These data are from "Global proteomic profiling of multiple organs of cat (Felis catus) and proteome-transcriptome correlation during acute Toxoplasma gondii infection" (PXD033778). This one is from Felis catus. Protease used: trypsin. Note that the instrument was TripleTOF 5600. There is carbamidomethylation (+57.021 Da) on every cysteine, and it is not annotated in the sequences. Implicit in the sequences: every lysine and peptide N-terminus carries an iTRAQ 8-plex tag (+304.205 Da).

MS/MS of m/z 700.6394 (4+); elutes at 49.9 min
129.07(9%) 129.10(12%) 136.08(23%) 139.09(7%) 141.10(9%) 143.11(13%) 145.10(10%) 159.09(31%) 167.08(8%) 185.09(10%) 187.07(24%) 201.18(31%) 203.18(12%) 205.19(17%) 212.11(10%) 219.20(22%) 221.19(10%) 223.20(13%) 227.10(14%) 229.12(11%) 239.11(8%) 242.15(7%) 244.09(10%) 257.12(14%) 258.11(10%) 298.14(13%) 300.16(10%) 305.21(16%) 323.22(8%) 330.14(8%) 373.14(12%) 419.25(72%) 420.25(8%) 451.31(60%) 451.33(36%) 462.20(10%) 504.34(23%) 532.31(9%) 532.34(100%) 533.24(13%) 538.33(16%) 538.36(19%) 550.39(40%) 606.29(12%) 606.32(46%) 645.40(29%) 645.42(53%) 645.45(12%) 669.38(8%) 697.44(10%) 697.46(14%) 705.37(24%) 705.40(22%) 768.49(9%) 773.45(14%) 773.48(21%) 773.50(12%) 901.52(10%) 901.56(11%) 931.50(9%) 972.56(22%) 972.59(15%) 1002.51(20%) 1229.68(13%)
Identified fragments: 451.31 [y1+]; 550.39 [y2+]; 697.46 [y3+]; 768.49 [y4+]; 1229.68 [y8+]; 419.25 [b1+]; 532.34 [b2+]; 645.42 [b3+]; 773.48 [b4+]; 972.59 [b6+]; 504.34 [a2+]; 244.09 [internal-DAG]; 258.11 [internal-AGE]; 300.16 [internal-AID]; 373.14 [internal-DAGE]; 533.24 [internal-PSYNA]; 136.08 [immonium Y]; 305.21 [intact tag]
Proposed peptide: NIIQQAIDAGEIPSYNAFVK [very strong]
Calculated mass: 2798.5428 Da
Precursor mass error: -5.1 ppm
Bond coverage: 10 of 19
Taxon: Felis catus
Precursor neutral mass: 2798.528 Da
Order not shown by the fragments: Q5-A6, I7-I12, P13-N16